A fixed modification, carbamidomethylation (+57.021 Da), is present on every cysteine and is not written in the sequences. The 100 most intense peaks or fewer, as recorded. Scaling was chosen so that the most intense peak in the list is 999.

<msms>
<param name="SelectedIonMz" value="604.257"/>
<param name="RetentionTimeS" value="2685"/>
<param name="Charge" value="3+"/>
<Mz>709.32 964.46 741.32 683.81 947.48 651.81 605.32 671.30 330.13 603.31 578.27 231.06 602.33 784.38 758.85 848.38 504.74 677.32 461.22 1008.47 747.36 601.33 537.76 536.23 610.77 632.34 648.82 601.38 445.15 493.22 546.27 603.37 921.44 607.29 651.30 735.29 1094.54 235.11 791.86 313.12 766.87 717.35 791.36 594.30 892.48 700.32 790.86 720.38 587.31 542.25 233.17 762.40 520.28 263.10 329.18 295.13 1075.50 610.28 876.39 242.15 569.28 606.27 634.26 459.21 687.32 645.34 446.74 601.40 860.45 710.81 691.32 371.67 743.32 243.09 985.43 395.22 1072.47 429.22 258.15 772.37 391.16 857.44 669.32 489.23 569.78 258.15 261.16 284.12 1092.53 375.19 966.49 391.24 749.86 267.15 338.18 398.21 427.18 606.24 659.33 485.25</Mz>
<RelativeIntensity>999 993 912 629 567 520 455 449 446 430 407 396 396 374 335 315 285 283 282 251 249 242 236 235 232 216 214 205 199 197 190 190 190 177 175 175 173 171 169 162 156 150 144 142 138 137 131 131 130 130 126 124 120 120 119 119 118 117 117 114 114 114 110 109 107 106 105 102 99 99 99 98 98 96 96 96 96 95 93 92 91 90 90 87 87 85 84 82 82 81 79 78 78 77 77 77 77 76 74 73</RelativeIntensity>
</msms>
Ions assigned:
ion	m/z
y11-CH4SO^2+	709.32
y11^2+	741.32
y10^2+	683.81
y10-CH4SO^2+	651.81
y5-CH4SO	671.30
b3	330.13
y9-CH4SO^2+	578.27
b2	231.06
y6-CH4SO	784.38
y12-CH4SO^2+	758.85
y6	848.38
y7-CH4SO^2+	461.22
y8-CH4SO	1008.47
b4	445.15
y7^2+	493.22
y7-CH4SO	921.44
y5	735.29
y12^2+ isotope	791.36
y12^2+	790.86
y4-CH4SO	542.25
y9^2+	610.28
y3	459.21
y7	985.43
y3-CH4SO	395.22
y8	1072.47
y2-CH4SO	258.15
internal-SHL	338.18
y4	606.24
internal-FSHL	485.25
Assignment: DDVDFFSHLEM(ox)HM(ox)R
Confidence: 99%
Elemental formula: C77H111N21O26S2 | Calculated mass: 1809.7451 Da | Share of listed intensity explained: 42% | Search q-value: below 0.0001 | Measured neutral mass: 1809.749 Da | Residues whose order the peaks leave open: H12-R14

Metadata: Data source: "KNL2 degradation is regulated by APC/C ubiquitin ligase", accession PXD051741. The sample comes from Arabidopsis thaliana. Sample conditions: extract: IgG bead affinity purification, in-gel tryptic digest. Protein digestion was performed with trypsin. Measurements were performed with maXis as the instrument.